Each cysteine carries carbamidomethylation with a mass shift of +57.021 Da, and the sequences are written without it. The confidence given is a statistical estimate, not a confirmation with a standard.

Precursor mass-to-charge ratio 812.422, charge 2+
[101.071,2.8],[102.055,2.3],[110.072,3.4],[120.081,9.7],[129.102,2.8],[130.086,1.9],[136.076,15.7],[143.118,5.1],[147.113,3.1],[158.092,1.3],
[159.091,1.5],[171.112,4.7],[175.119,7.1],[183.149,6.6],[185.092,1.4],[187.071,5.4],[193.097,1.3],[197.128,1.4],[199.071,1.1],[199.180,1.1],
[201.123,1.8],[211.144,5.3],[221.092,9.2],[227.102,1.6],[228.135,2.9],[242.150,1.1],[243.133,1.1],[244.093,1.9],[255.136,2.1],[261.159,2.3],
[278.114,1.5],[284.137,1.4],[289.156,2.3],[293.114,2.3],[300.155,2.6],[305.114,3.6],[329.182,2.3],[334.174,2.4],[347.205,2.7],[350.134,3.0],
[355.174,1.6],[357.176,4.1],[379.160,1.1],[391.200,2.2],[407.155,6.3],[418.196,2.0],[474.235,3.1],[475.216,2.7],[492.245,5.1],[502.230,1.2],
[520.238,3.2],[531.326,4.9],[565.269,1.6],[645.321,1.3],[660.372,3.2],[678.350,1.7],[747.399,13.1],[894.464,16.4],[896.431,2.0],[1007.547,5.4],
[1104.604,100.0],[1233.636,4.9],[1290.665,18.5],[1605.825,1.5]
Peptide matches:
* YGIGEPLFSEAITAR [near certain, 99%]
Mods: none
Elemental formula: C74H114N18O23
Calculated monoisotopic mass: 1622.8304 Da
Backbone bonds with an ion: 11 of 14
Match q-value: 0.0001
Taxon: Danio rerio
Precursor neutral mass: 1622.829 Da
Stretches of unproven order: Y1-G2, A11-I12, T13-A14
Peak identities:
imm E	102.055
imm F	120.081
imm Y	136.076
GI-CO internal	143.118
y1-NH3	158.092
GI internal	171.112
y1	175.119
PL-CO internal	183.149
GE internal	187.071
a2	193.097
PL internal	211.144
b2	221.092
EP internal	227.102
GIG internal	228.135
LF internal	261.159
IGE internal	300.155
b3	334.174
y3	347.205
GIGE internal	357.176
b4	391.200
a5	492.245
b5-H2O	502.230
b5	520.238
y5	531.326
PLFSEA internal	645.321
y6	660.372
y7	747.399
y8	894.464
y9	1007.547
y10	1104.604
y11	1233.636
y12	1290.665

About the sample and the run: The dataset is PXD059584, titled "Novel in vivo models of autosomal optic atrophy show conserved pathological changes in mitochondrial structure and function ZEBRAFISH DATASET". Source organism: Danio rerio. Sample conditions: material: larval heads. Proteins were proteolysed with trypsin. Instrument = Q Exactive. Multiply charged fragments may be listed at their singly charged m/z, since the data were charge-deconvoluted.